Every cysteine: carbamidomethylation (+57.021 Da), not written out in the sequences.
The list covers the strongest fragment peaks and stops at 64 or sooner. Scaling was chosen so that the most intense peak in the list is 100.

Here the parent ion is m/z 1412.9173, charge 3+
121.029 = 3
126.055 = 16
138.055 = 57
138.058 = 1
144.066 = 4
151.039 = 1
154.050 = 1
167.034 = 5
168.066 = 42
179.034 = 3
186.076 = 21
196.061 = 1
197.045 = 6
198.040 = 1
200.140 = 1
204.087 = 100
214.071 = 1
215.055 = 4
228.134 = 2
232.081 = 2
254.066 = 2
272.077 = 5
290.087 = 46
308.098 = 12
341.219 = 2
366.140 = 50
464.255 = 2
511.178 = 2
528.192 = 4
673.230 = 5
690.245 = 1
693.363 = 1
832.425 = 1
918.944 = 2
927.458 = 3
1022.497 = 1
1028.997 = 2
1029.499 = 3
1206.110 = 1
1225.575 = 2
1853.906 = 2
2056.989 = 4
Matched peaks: HexNAc fragment 138.055; HexNAc fragment 144.066; HexNAc-2H2O 168.066; HexNAc-H2O 186.076; a_2 200.140; HexNAc 204.087; b_2 228.134; NeuGc-H2O 290.087; NeuGc 308.098; b_3 341.219; HexHexNAc 366.140; y_4 464.255; Hex2HexNAc 528.192; y_6 693.363; b_7 832.425; Y0 2+ 927.458; y_9 1022.497; Y1 2+ 1028.997; Y1 2+ iso1 1029.499; Y0 1853.906; Y1 2056.989
Call: NLINDYVSNQTQGM(ox)IK carrying about 2383 Da of N-glycan of unsettled composition, 0.90
Measured neutral mass: 4235.730 Da

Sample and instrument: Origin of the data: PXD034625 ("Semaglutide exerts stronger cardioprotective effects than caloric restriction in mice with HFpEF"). The sample analysed here came from Mus musculus. Conditions of this sample: material: blood plasma. Digestion enzyme: trypsin. Frag. method: HCD.